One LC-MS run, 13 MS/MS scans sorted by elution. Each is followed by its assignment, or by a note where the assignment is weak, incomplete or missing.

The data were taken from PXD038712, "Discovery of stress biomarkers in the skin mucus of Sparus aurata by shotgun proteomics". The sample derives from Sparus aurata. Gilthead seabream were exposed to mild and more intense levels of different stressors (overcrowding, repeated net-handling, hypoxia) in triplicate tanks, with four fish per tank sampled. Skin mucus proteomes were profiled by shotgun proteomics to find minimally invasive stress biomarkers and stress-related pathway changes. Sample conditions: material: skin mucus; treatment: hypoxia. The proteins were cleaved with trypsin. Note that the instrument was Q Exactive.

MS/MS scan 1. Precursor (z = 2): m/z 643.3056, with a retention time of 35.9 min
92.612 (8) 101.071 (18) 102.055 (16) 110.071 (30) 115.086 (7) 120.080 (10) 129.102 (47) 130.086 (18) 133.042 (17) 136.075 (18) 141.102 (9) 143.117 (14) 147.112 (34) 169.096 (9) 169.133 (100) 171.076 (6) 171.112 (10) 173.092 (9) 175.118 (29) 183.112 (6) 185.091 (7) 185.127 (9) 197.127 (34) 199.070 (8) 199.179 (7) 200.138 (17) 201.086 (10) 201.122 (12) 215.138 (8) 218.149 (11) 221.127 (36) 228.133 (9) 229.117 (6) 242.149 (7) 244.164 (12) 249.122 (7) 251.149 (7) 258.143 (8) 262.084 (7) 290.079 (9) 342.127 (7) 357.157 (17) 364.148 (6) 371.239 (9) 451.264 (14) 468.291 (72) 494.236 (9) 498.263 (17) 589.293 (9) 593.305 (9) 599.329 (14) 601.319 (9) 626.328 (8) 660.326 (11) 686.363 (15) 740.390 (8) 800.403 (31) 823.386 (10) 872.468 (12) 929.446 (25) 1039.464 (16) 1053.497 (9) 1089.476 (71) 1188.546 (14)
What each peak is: 175.118 = y1, 371.239 = y3, 468.291 = y4, 599.329 = y5, 686.363 = y6, 800.403 = y7, 929.446 = y8, 1089.476 = y9, 1188.546 = y10, 197.127 = b2, 357.157 = b3, 451.264 = y4-NH3, 169.133 = a2, 262.084 = C(cam)E-CO internal, 290.079 = C(cam)E internal, 102.055 = immonium E, 133.042 = immonium C(cam)
Shortlist:
1) PVC(cam)ENSMPPVR (prob. 99%)
Calculated monoisotopic mass: 1284.5955 Da
Share of listed intensity explained: 46%
Cleavages seen: 9 of 10
Neutral mass: 1284.597 Da
Order not fixed by the main ion series: P9-V10

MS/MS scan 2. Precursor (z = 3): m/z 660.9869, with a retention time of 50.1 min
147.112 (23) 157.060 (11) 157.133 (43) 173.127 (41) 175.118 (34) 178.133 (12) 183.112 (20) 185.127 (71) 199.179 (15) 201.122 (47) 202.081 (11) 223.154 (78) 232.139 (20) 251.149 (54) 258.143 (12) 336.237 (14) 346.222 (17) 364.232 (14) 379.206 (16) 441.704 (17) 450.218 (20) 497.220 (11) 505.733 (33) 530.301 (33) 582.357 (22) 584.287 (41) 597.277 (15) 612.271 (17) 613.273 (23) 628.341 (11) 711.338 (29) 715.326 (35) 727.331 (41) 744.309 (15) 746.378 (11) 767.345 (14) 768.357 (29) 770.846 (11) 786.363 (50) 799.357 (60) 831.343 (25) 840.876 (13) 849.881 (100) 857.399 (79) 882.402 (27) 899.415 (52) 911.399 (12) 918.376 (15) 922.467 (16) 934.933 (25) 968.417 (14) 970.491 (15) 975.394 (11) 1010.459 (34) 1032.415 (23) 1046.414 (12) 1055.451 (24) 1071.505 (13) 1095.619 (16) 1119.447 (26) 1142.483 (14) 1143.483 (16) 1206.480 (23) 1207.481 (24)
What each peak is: 175.118 = y1, 584.287 = y5, 715.326 = y6, 786.363 = y7, 857.399 = y8, 970.491 = y9, 612.271 = b6, 711.338 = b7, 768.357 = b8, 882.402 = b9, 441.704 = b9++, 1010.459 = b10, 505.733 = b10++, 497.220 = b10-NH3++, 613.273 = b6 isotope
Shortlist:
1) RPGEDGVGNQLAAMGHQSR as its M+1 isotope (prob. 99%)
Calculated monoisotopic mass: 1978.9392 Da
Share of listed intensity explained: 28%
Cleavages seen: 10 of 18
Species: Sparus aurata
Neutral mass: 1979.939 Da (M+1 peak)
Order not fixed by the main ion series: R1-G6, G15-S18

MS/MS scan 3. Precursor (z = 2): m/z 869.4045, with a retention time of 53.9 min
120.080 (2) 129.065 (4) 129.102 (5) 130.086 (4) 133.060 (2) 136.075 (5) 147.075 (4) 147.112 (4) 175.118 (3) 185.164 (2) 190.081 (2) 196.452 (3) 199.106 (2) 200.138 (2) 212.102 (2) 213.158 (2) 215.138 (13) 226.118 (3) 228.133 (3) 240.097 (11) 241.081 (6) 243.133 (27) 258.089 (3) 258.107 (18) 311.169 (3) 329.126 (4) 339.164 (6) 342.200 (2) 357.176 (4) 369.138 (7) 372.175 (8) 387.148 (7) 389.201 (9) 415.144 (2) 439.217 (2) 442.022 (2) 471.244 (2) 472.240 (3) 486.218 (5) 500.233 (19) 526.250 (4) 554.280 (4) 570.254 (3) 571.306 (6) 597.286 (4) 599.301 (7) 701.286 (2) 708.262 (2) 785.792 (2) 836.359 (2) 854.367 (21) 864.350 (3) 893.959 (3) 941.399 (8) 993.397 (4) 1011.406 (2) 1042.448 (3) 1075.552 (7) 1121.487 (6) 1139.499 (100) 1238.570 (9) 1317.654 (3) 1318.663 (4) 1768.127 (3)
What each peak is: 147.112 = y1, 439.217 = y3, 526.250 = y4, 597.286 = y5, 854.367 = y7, 941.399 = y8, 1042.448 = y9, 1139.499 = y10, 570.254 = y10++, 1238.570 = y11, 243.133 = b2, 372.175 = b3, 500.233 = b4, 599.301 = b5, 129.102 = y1-H2O, 130.086 = y1-NH3, 836.359 = y7-H2O, 1121.487 = y10-H2O, 215.138 = a2, 472.240 = a4, 571.306 = a5, 199.106 = PT internal, 200.138 = QV-CO internal, 228.133 = QV internal, 240.097 = EQ-H2O internal, 258.089 = PC(cam) internal, 258.107 = EQ internal, 329.126 = PC(cam)A internal, 339.164 = EQV-H2O internal, 357.176 = EQV internal, 369.138 = EEQ-H2O internal, 387.148 = EEQ internal, 486.218 = EEQV internal, 708.262 = PC(cam)ASYE internal, 136.075 = immonium Y
Shortlist:
1) LEEQVPTSPC(cam)ASYEK (prob. 99%)
Calculated monoisotopic mass: 1736.7927 Da
Share of listed intensity explained: 78%
Cleavages seen: 11 of 14
Species: Sparus aurata
Neutral mass: 1736.794 Da
Order not fixed by the main ion series: L1-E2, P9-C10, Y13-E14

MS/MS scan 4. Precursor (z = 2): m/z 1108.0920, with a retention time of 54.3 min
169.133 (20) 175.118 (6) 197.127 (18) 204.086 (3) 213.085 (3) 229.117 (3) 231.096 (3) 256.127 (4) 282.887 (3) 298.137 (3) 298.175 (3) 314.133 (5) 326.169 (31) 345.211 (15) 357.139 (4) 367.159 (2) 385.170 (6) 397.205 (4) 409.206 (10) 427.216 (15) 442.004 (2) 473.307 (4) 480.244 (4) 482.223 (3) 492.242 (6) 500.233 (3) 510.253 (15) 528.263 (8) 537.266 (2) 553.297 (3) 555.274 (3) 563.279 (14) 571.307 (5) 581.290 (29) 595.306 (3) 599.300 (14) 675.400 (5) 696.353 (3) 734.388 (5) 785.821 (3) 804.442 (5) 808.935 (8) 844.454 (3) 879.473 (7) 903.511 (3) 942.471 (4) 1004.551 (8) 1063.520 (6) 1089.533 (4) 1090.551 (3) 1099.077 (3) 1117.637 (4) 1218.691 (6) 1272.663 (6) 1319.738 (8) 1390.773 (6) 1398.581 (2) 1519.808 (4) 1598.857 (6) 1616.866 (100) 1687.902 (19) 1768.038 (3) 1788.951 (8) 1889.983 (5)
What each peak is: 345.211 = y3, 473.307 = y4, 675.400 = y6, 804.442 = y7, 903.511 = y8, 1004.551 = y9, 1117.637 = y10, 1218.691 = y11, 1319.738 = y12, 1390.773 = y13, 1519.808 = y14, 1616.866 = y15, 808.935 = y15++, 1687.902 = y16, 844.454 = y16++, 1788.951 = y17, 1889.983 = y18, 197.127 = b2, 326.169 = b3, 427.216 = b4, 528.263 = b5, 599.300 = b6, 696.353 = b7, 1598.857 = y15-H2O, 409.206 = b4-H2O, 510.253 = b5-H2O, 581.290 = b6-H2O, 169.133 = a2, 298.175 = a3, 571.307 = a6, 1099.077 = p-H2O++, 213.085 = ET-H2O internal, 229.117 = VE internal, 231.096 = ET internal, 298.137 = APE internal, 500.233 = PEATT internal
Shortlist:
1) PVETTAPEATTLTVETTKPTK (prob. 99%)
Calculated monoisotopic mass: 2214.1631 Da
Share of listed intensity explained: 77%
Cleavages seen: 16 of 20
Species: Sparus aurata
Neutral mass: 2214.169 Da
Order not fixed by the main ion series: P1-V2, P19-K21

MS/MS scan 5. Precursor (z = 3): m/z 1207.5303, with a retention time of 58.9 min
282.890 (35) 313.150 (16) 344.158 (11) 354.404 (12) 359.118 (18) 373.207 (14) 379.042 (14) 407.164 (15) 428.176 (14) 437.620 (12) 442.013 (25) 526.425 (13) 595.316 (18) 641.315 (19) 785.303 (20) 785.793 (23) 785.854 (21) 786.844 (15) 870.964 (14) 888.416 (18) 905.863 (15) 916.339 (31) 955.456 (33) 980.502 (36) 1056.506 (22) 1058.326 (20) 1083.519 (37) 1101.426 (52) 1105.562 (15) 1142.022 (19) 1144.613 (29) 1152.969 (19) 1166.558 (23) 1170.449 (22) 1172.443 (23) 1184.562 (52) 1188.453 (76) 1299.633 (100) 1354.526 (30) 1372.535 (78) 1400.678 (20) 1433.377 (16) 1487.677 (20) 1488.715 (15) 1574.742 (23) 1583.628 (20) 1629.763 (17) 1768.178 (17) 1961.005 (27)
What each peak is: 595.316 = y5, 1299.633 = y11, 1400.678 = y12, 1574.742 = y14, 785.303 = b8, 916.339 = b9, 1101.426 = b11, 1188.453 = b12, 1372.535 = b14, 1583.628 = b16, 1184.562 = y10-H2O, 641.315 = y11-H2O++, 359.118 = b4-H2O, 1170.449 = b12-H2O, 1354.526 = b14-H2O, 1152.969 = b24-NH3++, 313.150 = PNT internal
Shortlist:
1) SDSSPSSHMANSPSPNTSSSTSSTPSQQYTHLQTP (prob. 90%)
Calculated monoisotopic mass: 3619.5605 Da
Share of listed intensity explained: 49%
Cleavages seen: 10 of 34
Species: Sparus aurata
Neutral mass: 3619.569 Da
Order not fixed by the main ion series: S1-H8, A10-N11, P13-S14, P15-N16, T17-T21, P25-T30, H31-P35

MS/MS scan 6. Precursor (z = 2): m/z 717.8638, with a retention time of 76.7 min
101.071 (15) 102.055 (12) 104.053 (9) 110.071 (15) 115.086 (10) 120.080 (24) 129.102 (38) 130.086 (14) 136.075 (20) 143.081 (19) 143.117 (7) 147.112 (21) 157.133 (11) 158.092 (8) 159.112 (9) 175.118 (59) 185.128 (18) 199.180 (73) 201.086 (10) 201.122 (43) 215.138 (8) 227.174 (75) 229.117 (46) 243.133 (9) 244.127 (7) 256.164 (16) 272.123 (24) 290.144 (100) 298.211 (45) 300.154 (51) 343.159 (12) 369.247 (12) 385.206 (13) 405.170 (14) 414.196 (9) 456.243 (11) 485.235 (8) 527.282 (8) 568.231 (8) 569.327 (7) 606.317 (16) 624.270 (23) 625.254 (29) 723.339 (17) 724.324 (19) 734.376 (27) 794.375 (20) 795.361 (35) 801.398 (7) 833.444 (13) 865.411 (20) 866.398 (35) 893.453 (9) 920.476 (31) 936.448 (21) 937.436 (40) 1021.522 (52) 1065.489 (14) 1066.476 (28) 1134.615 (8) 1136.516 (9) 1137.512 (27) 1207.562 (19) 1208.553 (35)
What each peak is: 175.118 = y1, 290.144 = y2, 405.170 = y3, 568.231 = y4, 625.254 = y5, 724.324 = y6, 795.361 = y7, 866.398 = y8, 937.436 = y9, 1066.476 = y10, 1137.512 = y11, 1208.553 = y12, 227.174 = b2, 298.211 = b3, 369.247 = b4, 569.327 = b6, 158.092 = y1-NH3, 199.180 = a2, 115.086 = AA-CO internal, 143.081 = AA internal, 157.133 = LA-CO internal, 185.128 = LA internal, 201.086 = AE internal, 256.164 = LAA internal, 272.123 = AAE internal, 343.159 = AAEA internal, 385.206 = LAAE internal, 102.055 = immonium E, 136.075 = immonium Y
Shortlist:
1) LLAAEAAAVGYN(deam)DR (prob. 99%)
Calculated monoisotopic mass: 1433.7151 Da
Share of listed intensity explained: 55%
Cleavages seen: 12 of 13
Species: Sparus aurata
Neutral mass: 1433.713 Da
Order not fixed by the main ion series: none

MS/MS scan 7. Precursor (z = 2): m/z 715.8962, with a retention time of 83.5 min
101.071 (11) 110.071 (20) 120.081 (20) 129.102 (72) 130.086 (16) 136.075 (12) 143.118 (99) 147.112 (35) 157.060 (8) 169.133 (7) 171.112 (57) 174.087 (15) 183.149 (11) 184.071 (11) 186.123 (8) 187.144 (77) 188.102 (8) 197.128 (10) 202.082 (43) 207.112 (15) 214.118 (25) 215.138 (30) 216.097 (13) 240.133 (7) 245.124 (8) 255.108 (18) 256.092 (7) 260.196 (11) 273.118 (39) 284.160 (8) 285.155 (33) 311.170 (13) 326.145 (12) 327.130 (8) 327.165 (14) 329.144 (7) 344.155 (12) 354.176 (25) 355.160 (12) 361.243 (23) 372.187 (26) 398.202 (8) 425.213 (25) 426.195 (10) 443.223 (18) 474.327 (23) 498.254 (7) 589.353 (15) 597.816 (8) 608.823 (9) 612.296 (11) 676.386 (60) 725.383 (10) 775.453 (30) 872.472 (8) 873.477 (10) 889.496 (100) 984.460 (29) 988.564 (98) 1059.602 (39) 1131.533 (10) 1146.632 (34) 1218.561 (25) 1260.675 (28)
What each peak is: 147.112 = y1, 260.196 = y2, 361.243 = y3, 474.327 = y4, 589.353 = y5, 676.386 = y6, 775.453 = y7, 889.496 = y8, 988.564 = y9, 1059.602 = y10, 1146.632 = y11, 1260.675 = y12, 171.112 = b2, 285.155 = b3, 372.187 = b4, 443.223 = b5, 129.102 = y1-H2O, 130.086 = y1-NH3, 872.472 = y8-NH3, 354.176 = b4-H2O, 355.160 = b4-NH3, 425.213 = b5-H2O, 426.195 = b5-NH3, 143.118 = a2, 174.087 = NS-CO internal, 184.071 = NS-H2O internal, 186.123 = VN-CO internal, 187.144 = LT-CO internal, 197.128 = LT-H2O internal, 202.082 = NS internal, 214.118 = VN internal, 215.138 = LT internal, 255.108 = NSA-H2O internal, 273.118 = NSA internal
Shortlist:
1) AVNSAVNVSDLTLK (prob. 99%)
Calculated monoisotopic mass: 1429.7777 Da
Share of listed intensity explained: 77%
Cleavages seen: 12 of 13
Species: Sparus aurata
Neutral mass: 1429.778 Da
Order not fixed by the main ion series: A1-V2

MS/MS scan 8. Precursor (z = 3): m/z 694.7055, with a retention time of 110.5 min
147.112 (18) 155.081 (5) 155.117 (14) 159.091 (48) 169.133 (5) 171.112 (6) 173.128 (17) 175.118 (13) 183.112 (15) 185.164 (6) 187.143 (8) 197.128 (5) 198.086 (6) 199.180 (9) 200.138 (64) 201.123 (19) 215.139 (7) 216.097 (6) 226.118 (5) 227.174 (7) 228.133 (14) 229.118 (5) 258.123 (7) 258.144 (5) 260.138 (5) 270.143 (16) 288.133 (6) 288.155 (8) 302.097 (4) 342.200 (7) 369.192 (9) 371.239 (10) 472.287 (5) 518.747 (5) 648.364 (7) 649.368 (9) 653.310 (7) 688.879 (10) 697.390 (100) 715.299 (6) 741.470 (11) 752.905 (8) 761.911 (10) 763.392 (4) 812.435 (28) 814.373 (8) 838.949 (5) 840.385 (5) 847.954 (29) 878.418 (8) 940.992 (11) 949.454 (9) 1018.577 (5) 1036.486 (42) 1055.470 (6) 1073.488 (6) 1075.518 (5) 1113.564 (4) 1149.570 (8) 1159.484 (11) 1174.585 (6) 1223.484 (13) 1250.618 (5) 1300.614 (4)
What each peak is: 175.118 = y1, 472.287 = y4, 741.470 = y6, 371.239 = y6++, 697.390 = y12++, 761.911 = y13++, 812.435 = y14++, 847.954 = y15++, 940.992 = y16++, 201.123 = b2, 228.133 = y4-NH3++, 688.879 = y12-NH3++, 752.905 = y13-H2O++, 838.949 = y15-H2O++, 183.112 = b2-H2O, 369.192 = b3-H2O, 173.128 = a2, 169.133 = PV-CO internal, 187.143 = TL-CO internal, 197.128 = PV internal, 215.139 = TL internal, 229.118 = DL internal, 258.123 = WA internal, 260.138 = TW-CO internal, 288.133 = TW internal, 653.310 = PPTLED internal, 159.091 = immonium W
Shortlist:
1) VTWATEPPTLEDLRPVTR as its M+1 isotope (prob. 90%)
Calculated monoisotopic mass: 2080.0953 Da
Share of listed intensity explained: 53%
Cleavages seen: 8 of 17
Species: Sparus aurata
Neutral mass: 2081.095 Da (M+1 peak)
Order not fixed by the main ion series: V1-T2, P7-D12, L13-R14, P15-T17

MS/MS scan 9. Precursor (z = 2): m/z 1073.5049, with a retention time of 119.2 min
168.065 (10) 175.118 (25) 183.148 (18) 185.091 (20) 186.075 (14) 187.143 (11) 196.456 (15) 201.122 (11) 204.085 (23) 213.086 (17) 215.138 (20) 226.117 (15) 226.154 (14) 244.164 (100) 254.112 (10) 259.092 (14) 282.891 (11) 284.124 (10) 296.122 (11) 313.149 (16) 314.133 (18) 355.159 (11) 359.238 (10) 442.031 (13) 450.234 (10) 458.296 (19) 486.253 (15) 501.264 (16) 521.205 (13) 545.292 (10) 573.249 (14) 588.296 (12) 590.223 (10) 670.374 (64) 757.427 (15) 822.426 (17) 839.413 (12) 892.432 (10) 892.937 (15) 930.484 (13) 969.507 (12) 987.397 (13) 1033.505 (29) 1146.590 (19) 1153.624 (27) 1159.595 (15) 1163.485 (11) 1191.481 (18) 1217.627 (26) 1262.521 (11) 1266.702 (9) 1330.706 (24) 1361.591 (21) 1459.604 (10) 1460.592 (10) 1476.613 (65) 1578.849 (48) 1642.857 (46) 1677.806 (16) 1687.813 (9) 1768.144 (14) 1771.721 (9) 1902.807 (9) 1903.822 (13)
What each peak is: 244.164 = y2, 458.296 = y4, 670.374 = y6, 1159.595 = y11, 521.205 = b4, 987.397 = b8, 1191.481 = b10, 1262.521 = b11, 1361.591 = b12, 1476.613 = b13, 1902.807 = b17, 226.154 = y2-H2O, 590.223 = b5-H2O, 1459.604 = b13-NH3, 1771.721 = b16-H2O, 1163.485 = a10, 296.122 = PDT-H2O internal, 314.133 = PDT internal, 1903.822 = b17 isotope
Shortlist:
1) C(pyrocam)YITSQNHGFAVDPDTLPK (prob. 35%)
2) other (prob. 65%)
Neutral mass: 2144.995 Da

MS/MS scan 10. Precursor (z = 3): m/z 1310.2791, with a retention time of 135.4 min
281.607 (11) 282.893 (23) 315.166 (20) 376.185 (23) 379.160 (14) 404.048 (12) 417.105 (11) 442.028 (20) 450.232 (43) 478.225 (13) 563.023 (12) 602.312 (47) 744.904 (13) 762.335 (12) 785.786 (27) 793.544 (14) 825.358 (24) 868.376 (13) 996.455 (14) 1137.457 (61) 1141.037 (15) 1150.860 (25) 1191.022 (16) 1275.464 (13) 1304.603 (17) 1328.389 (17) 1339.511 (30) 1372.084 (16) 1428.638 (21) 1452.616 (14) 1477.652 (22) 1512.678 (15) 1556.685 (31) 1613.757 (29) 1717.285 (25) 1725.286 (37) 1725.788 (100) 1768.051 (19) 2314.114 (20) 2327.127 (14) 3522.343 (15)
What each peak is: 602.312 = y6, 762.335 = y7, 1137.457 = y11, 1339.511 = y13, 1452.616 = y14, 1191.022 = y24++, 1512.678 = y30++, 1725.286 = y34++, 315.166 = b4, 478.225 = b5, 450.232 = a5, 1725.788 = y34++ isotope
Shortlist:
1) TGVGYPQLSAVIEC(cam)ADAAHGLGGHIISDGGC(cam)TC(cam)PGDVSK as its M+2 isotope (prob. 60%)
2) other (prob. 40%)
Neutral mass: 3927.815 Da (M+2 peak)

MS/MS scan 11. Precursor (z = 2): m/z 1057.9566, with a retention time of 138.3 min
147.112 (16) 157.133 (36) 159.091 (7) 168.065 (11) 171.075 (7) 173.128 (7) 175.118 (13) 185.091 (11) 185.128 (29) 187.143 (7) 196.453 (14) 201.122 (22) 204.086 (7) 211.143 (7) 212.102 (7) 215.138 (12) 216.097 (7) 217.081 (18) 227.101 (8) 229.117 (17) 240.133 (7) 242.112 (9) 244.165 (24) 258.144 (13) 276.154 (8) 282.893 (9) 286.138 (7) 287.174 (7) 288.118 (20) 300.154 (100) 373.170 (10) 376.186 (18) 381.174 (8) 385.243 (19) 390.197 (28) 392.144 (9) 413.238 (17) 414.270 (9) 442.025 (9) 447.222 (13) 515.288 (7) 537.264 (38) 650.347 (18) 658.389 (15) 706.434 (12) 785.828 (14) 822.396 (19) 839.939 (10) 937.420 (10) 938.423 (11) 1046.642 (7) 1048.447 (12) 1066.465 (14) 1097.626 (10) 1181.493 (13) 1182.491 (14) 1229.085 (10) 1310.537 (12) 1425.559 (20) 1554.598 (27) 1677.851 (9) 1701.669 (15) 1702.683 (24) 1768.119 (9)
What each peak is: 147.112 = y1, 276.154 = y2, 390.197 = y3, 537.264 = y4, 650.347 = y5, 822.396 = y7, 937.420 = y8, 1066.465 = y9, 1181.493 = y10, 1310.537 = y11, 1425.559 = y12, 1554.598 = y13, 1701.669 = y14, 185.128 = b2, 300.154 = b3, 413.238 = b4, 1048.447 = b9, 258.144 = y2-H2O, 373.170 = y3-NH3, 157.133 = a2, 385.243 = a4, 201.122 = ID-CO internal, 229.117 = ID internal, 286.138 = GDI internal, 376.186 = DLF internal, 392.144 = FED internal, 938.423 = y8 isotope, 1182.491 = y10 isotope, 1702.683 = y14 isotope
Shortlist:
1) AIDLFEDEDEDGDIFNEK as its M+1 isotope (prob. 99%)
Calculated monoisotopic mass: 2112.9011 Da
Share of listed intensity explained: 62%
Cleavages seen: 15 of 17
Species: Sparus aurata
Neutral mass: 2113.899 Da (M+1 peak)
Order not fixed by the main ion series: A1-I2, G12-D13

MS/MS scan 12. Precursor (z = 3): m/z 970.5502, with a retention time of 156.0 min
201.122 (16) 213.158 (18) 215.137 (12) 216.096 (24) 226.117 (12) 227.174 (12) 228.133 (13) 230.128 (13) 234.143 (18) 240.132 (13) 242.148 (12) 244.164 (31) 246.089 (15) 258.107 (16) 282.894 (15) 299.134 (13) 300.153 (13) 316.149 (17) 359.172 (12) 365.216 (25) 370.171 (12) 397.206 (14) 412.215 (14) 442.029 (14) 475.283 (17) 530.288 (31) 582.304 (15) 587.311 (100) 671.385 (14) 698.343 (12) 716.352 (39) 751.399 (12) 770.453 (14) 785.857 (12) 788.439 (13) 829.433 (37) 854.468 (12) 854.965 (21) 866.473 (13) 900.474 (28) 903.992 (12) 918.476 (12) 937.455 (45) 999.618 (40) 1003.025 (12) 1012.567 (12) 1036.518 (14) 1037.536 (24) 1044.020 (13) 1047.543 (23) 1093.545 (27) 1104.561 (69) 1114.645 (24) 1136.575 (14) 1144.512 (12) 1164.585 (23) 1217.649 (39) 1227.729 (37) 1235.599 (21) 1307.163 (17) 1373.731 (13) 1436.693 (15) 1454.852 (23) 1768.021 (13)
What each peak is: 244.164 = y2, 999.618 = y9, 1114.645 = y10, 1227.729 = y11, 1454.852 = y14, 216.096 = b2, 587.311 = b5, 1012.567 = b9, 299.134 = b3-H2O, 412.215 = b4-H2O, 228.133 = GGI internal, 316.149 = ESV internal
Shortlist:
1) NTTLR(cit)LLQAQESVGGILDPVLSVFLPK (prob. 90%)
Calculated monoisotopic mass: 2908.6274 Da
Share of listed intensity explained: 26%
Cleavages seen: 8 of 26
Species: Sparus aurata
Neutral mass: 2908.629 Da
Order not fixed by the main ion series: N1-T2, T3-R5, L6-A9, Q10-V13, G14-I16, P19-L25, P26-K27

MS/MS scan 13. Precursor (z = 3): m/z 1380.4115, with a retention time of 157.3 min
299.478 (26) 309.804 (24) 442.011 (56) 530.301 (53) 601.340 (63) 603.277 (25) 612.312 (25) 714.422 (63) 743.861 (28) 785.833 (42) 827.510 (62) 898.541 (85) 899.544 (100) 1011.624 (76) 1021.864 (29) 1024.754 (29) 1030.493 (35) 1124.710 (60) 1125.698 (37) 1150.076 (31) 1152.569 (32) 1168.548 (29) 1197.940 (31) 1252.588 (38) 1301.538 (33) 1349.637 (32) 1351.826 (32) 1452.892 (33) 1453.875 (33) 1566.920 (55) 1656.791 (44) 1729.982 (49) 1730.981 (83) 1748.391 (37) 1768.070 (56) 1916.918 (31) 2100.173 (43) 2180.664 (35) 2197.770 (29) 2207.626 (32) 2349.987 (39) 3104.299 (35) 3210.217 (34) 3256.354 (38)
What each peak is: 530.301 = y4, 601.340 = y5, 714.422 = y6, 827.510 = y7, 898.541 = y8, 1011.624 = y9, 1124.710 = y10, 1351.826 = y12, 1452.892 = y13, 1566.920 = y14, 1729.982 = y15, 2100.173 = y18, 1030.493 = b10, 899.544 = y8 isotope, 1730.981 = y15 isotope
Shortlist:
1) EILSGTGDKEPQTEAVAQLAQELYNTNLLIALIANLQR as its M+1 isotope (prob. 75%)
2) EILSGTGDKEPQ(deam)TEAVAQLAQELYNTNLLIALIANLQR (prob. 10%)
Species: Sparus aurata
Neutral mass: 4138.213 Da (M+1 peak)